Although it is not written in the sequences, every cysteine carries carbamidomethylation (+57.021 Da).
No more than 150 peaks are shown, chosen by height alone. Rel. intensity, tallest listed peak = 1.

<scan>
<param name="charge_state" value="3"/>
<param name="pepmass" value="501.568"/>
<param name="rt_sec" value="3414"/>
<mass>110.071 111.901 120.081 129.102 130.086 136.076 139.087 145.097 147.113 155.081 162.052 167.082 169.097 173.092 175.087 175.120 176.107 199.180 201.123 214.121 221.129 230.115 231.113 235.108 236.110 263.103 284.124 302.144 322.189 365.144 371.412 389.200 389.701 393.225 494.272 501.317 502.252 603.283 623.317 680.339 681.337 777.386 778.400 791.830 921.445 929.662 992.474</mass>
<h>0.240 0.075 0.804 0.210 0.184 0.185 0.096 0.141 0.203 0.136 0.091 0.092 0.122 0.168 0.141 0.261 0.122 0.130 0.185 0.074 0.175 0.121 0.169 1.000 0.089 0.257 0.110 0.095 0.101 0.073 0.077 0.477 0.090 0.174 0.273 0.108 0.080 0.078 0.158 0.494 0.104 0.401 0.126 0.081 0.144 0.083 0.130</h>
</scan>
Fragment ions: 175.120 [y1 +R]; 322.189 [y2 +F]; 393.225 [y3 +A]; 494.272 [y4 +T]; 623.317 [y5 +E]; 680.339 [y6 +G]; 777.386 [y7 +P]; 389.200 [y7++]; 921.445 [y9 +GS]; 992.474 [y10 +A]; 263.103 [b2 +DF]; 235.108 [a2]; 145.097 [int. TA-CO]; 155.081 [int. PG]; 173.092 [int. TA]; 230.115 [int. TAG]; 284.124 [int. PGE]; 603.283 [int. PGETAF]; 120.081 [immonium F]; 236.110 [a2 isotope]; 389.701 [y7++ isotope]; 681.337 [y6 isotope]
Possible identities:
#1 DFFTAGSPGETAFR: very strong, 99%
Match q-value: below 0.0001

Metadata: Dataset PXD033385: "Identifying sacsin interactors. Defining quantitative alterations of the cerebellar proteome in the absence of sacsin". Organisms in this study: Homo sapiens and Mus musculus. Sample conditions: strain: C57BL/6; material: cerebellum; genotype: wild type; extract: whole tissue lysate (8 M urea); method: Orbitrap Exploris 480. Proteins were digested with trypsin. Spectra were acquired by HCD fragmentation.